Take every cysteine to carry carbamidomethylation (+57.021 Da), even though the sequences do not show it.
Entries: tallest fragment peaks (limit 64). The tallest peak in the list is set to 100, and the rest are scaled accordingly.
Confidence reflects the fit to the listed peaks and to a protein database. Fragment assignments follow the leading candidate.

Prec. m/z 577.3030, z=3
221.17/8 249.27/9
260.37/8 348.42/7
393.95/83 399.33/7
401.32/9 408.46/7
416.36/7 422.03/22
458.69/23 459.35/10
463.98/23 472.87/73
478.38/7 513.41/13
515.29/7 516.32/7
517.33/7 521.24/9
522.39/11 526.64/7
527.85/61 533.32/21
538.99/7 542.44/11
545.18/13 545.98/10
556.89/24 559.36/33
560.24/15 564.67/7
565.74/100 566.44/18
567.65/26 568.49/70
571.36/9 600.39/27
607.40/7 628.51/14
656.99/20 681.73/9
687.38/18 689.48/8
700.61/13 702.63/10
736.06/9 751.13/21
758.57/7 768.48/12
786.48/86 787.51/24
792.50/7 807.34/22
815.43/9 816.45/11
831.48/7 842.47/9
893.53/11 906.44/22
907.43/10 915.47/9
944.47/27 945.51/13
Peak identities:
260.37,y2
689.48,y6
786.48,y7
393.95,y7 2+
915.47,y8
522.39,y9 2+
565.74,y10 2+
751.13,y13 2+
600.39,b5
687.38,b6
815.43,b7
408.46,b7 2+
944.47,b8
472.87,b8 2+
521.24,b9 2+
607.40,b11 2+
736.06,b13 2+
792.50,b14 2+
399.33,b7-H2O 2+
463.98,b8-H2O 2+
787.51,y7 13C
945.51,b8 13C
Putative peptide: TKQEISQEPTAQELK (almost certain, 99%)
Calculated monoisotopic mass: 1728.8894 Da | Error: -1.3 ppm | Intensity explained: 48% | Cleavages seen: 9 of 14 | Measured neutral mass: 1728.887 Da | Residues the ladder does not order: T1-K2, Q3-I5, T10-A11, Q12-E13

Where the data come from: Sample species: Magallana gigas. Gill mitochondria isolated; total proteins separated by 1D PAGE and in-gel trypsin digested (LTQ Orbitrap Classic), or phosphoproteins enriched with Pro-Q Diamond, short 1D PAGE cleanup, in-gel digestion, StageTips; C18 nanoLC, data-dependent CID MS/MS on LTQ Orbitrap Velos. Sample conditions: material: gill mitochondria; extract: phosphoprotein-enriched mitochondrial proteins. Enzyme used for proteolysis: trypsin. The fragment scans are low resolution (about ±0.5 m/z).